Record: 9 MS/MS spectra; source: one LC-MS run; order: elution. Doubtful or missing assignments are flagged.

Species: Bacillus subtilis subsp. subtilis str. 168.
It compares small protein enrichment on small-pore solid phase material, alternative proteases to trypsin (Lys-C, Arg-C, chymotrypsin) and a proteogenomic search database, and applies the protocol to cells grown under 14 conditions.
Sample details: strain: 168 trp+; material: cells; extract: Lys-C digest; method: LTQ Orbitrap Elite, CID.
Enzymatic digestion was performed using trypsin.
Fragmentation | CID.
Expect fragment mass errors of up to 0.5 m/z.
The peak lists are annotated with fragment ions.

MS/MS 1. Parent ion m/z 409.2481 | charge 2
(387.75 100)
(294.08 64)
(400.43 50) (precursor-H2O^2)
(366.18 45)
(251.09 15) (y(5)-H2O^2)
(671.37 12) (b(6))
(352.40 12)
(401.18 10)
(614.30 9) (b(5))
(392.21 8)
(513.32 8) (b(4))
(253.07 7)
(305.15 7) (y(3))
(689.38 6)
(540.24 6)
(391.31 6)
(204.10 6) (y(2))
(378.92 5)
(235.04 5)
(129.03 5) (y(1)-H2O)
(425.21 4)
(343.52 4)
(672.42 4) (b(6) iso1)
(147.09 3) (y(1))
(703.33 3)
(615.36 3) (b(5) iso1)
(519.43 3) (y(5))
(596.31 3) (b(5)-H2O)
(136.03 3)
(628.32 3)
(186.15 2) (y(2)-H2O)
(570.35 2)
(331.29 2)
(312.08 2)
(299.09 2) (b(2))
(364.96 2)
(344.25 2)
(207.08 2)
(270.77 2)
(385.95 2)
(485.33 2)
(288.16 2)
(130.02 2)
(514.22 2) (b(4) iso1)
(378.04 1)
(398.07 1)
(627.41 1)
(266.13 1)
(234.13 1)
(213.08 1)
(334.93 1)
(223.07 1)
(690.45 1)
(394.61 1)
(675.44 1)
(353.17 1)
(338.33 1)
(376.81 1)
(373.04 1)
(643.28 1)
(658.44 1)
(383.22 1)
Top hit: [Carbamyl]-VRTITGK
Conf.: 90%
Modifications: carbamylation on the N-terminus; Calculated mass: 816.4818 Da; Precursor error: -0.1 ppm

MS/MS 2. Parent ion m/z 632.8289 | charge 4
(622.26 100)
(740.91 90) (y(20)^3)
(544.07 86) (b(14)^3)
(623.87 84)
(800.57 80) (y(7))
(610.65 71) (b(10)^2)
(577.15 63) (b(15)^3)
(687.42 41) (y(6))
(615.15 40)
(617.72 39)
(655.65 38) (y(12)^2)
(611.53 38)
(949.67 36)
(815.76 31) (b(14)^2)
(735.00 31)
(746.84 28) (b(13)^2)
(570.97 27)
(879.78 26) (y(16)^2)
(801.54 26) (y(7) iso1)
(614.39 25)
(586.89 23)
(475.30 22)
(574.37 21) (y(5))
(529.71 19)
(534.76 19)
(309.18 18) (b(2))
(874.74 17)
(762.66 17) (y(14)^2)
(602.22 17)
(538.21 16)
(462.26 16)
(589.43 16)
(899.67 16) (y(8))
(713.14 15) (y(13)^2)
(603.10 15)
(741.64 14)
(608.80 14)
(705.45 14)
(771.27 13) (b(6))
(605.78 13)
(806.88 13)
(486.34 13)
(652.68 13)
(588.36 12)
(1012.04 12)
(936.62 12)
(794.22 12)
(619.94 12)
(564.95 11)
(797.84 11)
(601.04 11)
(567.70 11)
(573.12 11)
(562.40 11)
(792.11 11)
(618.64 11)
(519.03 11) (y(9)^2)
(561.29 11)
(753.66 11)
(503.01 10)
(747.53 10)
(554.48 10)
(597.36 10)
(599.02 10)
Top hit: [Carbamyl]-HKPTYTPHVDTGDHVIIINAEK
Conf.: 65%
Other contenders: HK[Carbamyl]PTYTPHVDTGDHVIIINAEK - 20%
Positional isomers that this scan does not fully resolve.

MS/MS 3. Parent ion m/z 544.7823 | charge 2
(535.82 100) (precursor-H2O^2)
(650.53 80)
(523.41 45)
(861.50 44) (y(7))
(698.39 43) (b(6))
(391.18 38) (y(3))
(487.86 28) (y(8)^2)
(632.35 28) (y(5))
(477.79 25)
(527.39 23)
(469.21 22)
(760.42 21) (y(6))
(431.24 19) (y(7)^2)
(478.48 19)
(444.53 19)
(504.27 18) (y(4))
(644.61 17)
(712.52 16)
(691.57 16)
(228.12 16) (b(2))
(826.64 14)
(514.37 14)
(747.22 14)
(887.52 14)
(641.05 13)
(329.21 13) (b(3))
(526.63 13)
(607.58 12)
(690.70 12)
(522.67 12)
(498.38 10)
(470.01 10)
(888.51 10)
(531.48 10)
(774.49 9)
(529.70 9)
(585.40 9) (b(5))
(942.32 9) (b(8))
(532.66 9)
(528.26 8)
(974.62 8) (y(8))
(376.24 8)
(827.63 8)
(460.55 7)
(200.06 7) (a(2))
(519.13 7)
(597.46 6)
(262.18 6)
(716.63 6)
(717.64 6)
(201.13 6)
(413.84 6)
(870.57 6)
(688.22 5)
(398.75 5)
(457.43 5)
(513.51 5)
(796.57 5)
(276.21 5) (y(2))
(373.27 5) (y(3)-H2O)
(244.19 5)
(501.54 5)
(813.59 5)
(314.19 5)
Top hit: [Carbamyl]-AITQQLDEK
Conf.: 80%

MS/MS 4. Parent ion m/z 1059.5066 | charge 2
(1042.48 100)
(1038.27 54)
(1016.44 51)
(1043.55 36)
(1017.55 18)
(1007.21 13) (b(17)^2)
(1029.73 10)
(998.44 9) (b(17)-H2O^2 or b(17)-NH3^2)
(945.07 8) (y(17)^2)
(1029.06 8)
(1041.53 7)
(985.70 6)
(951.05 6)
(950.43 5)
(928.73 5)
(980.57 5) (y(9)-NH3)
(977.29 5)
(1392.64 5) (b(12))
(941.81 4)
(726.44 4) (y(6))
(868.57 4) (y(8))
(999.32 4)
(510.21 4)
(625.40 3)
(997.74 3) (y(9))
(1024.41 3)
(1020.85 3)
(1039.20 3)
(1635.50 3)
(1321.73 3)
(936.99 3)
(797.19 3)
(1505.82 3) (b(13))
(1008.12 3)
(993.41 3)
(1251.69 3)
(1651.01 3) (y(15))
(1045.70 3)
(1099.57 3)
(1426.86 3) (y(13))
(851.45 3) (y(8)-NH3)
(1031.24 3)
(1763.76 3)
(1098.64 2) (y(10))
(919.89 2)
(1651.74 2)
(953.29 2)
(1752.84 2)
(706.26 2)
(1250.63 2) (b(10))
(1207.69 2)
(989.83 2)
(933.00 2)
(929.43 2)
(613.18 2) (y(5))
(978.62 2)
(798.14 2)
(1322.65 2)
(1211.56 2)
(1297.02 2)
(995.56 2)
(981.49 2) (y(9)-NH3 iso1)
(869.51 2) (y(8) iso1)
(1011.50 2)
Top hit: [Carbamyl]-WHTSHSQITEAAIEQHLS
Conf.: 90%
Modifications: carbamylation on the N-terminus; Calculated mass: 2116.9926 Da; Precursor error: +2.8 ppm

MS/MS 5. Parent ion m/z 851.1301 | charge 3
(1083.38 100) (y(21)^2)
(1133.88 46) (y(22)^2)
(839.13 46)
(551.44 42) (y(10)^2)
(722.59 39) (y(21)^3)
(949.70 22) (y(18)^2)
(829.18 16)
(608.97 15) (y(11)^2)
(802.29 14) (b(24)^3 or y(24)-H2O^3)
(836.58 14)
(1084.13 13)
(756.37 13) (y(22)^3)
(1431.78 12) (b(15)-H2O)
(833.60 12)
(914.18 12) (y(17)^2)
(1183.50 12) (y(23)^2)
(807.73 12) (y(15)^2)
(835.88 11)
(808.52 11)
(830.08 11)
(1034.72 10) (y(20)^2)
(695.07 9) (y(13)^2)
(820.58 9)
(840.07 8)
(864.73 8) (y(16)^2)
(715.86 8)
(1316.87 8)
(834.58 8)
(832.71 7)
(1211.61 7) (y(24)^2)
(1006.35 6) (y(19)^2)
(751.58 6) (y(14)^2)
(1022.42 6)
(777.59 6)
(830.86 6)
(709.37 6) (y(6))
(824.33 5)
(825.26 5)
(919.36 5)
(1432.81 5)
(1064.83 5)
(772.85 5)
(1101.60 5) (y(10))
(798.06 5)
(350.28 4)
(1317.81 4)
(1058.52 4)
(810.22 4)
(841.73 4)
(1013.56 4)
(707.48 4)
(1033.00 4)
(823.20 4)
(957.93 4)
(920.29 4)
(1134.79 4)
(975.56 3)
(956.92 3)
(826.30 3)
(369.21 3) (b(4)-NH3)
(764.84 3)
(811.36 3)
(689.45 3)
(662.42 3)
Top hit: QGVTPGLAVILIGDDPASHSYVRGK as its M+1 isotope
Conf.: 99%
Modifications: none; Calculated mass: 2549.3602 Da

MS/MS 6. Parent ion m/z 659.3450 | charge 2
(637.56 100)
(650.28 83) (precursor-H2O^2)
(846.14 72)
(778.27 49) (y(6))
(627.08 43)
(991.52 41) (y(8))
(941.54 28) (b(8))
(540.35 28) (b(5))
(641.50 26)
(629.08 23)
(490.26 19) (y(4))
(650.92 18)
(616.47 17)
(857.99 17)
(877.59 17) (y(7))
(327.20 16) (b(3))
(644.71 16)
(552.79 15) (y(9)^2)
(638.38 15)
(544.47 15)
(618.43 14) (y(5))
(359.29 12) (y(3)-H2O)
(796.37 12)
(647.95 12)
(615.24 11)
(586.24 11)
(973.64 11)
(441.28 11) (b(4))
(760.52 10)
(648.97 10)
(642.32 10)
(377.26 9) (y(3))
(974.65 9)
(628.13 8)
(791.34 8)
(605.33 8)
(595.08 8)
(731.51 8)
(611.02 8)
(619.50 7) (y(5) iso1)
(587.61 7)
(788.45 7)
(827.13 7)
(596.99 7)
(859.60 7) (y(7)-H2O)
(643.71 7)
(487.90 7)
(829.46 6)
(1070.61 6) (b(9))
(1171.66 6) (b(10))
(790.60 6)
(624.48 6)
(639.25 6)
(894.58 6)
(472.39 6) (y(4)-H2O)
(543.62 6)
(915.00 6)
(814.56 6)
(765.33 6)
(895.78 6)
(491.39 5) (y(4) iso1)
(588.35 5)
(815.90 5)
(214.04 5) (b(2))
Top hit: [Carbamyl]-GLINVC[Carbamidomethyl]QIETK
Conf.: 90%
Modifications: carbamylation on the N-terminus and carbamidomethylation on C6; Calculated mass: 1316.6758 Da; Precursor error: -0.3 ppm

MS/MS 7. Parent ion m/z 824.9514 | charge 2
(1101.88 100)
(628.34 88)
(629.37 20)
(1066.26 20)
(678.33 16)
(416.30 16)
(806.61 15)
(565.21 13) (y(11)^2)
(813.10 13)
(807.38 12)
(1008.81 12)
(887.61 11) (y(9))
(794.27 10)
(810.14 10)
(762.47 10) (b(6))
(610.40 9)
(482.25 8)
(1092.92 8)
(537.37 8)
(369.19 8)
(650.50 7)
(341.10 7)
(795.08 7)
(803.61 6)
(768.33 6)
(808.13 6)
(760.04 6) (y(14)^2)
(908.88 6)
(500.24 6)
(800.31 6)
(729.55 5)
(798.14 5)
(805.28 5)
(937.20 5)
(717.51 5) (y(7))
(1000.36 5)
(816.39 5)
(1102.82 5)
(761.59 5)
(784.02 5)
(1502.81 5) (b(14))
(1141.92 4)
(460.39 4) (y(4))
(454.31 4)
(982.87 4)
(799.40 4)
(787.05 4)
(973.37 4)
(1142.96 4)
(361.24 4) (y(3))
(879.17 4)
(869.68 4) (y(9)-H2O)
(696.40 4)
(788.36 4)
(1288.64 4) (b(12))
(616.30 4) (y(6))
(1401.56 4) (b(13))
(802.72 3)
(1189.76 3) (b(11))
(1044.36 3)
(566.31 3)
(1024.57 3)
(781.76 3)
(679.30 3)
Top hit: [Carbamyl]-SFNEQLGLTGVVLTK
Conf.: 90%
Modifications: carbamylation on the N-terminus; Calculated mass: 1647.8832 Da; Precursor error: +3.1 ppm

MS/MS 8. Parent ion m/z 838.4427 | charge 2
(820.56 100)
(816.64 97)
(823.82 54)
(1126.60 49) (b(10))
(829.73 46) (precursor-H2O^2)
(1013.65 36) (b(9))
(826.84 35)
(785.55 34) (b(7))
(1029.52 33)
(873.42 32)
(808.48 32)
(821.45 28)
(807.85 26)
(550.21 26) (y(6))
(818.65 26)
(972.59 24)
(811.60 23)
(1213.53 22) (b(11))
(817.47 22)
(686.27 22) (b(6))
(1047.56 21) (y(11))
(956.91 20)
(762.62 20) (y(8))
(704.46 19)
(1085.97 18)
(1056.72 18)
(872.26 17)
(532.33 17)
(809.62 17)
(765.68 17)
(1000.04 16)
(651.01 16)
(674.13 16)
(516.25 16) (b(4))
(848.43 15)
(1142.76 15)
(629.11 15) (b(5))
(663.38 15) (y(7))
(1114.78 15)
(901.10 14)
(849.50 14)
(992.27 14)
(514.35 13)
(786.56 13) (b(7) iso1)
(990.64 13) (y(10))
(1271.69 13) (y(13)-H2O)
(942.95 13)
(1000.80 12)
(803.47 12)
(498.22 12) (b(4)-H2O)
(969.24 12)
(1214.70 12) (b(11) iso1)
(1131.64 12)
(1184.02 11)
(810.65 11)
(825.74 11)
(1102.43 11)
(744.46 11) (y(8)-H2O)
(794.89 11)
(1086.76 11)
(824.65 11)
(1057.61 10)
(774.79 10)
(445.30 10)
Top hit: [Carbamyl]-ELTELGVEVISTGGTK
Conf.: 90%
Modifications: carbamylation on the N-terminus; Calculated mass: 1674.8676 Da; Precursor error: +1.9 ppm

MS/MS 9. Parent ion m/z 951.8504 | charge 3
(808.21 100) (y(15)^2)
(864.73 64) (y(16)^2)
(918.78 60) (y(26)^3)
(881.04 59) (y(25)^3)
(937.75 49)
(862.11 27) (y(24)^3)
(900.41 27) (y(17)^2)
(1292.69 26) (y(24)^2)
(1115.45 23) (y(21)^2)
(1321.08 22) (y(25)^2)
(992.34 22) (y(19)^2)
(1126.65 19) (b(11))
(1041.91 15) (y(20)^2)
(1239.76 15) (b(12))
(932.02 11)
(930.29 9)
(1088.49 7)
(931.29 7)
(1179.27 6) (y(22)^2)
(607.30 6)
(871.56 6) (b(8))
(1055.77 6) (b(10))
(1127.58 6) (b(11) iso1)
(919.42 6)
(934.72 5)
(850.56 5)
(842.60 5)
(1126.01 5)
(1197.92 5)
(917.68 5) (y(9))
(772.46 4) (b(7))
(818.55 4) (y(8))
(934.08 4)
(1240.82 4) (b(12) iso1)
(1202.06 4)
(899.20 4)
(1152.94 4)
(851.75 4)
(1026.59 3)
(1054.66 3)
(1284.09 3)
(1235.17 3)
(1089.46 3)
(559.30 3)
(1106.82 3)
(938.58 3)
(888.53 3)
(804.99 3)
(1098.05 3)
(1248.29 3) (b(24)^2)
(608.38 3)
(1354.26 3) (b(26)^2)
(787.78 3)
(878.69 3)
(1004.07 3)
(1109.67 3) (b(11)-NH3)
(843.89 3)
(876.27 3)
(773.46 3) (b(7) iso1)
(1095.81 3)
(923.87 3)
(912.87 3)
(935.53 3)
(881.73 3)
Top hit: [Carbamyl]-GIGPEQFVALALPRSPEMVASMLGVLK
Conf.: 80%